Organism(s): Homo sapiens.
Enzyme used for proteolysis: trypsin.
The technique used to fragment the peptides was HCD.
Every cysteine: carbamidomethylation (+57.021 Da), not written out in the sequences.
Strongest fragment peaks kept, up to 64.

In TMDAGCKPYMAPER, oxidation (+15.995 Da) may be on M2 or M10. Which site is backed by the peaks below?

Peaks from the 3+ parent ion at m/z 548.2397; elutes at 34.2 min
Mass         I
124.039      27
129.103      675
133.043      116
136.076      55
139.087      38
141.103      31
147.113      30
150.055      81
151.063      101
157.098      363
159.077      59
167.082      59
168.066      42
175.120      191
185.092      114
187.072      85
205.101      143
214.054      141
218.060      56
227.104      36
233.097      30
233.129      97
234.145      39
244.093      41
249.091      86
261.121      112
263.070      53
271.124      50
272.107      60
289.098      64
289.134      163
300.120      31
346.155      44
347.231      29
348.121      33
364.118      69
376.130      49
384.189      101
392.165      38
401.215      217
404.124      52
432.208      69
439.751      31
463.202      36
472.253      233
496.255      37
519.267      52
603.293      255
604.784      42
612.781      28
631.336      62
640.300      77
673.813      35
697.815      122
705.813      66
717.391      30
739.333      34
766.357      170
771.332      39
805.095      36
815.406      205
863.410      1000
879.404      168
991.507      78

site: M2 | peptide: TM(+15.99)DAGCKPYMAPER. Supporting ion data: y5 at 603.293, y6 at 766.357 and y7 at 863.410. Fit: M2, not M10.

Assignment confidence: confident, 99%
Interpreted peaks:
| m/z | ion |
|---|---|
| 175.120 | y1 |
| 401.215 | y3 |
| 472.253 | y4 |
| 603.293 | y5 |
| 766.357 | y6 |
| 863.410 | y7 |
| 432.208 | y7 2+ |
| 991.507 | y8 |
| 496.255 | y8 2+ |
| 604.784 | y10 2+ |
| 640.300 | y11 2+ |
| 697.815 | y12 2+ |
| 771.332 | y13 2+ |
| 249.091 | b2 |
| 364.118 | b3 |
| 384.189 | y3-NH3 |
| 739.333 | y13-CH4SO 2+ |
| 185.092 | b2-CH4SO |
| 300.120 | b3-CH4SO |
| 159.077 | internal DA-CO |
| 187.072 | internal DA |
| 218.060 | internal GC |
| 227.104 | internal PE |
| 244.093 | internal DAG |
| 263.070 | internal M(+15.99)D |
| 289.098 | internal AGC |
| 289.134 | internal CK |
| 346.155 | internal GCK |
| 392.165 | internal PYM |
| 404.124 | internal DAGC |
| 463.202 | internal PYMA |
| 133.043 | imm(C(cam)) |
| 136.076 | imm(Y) |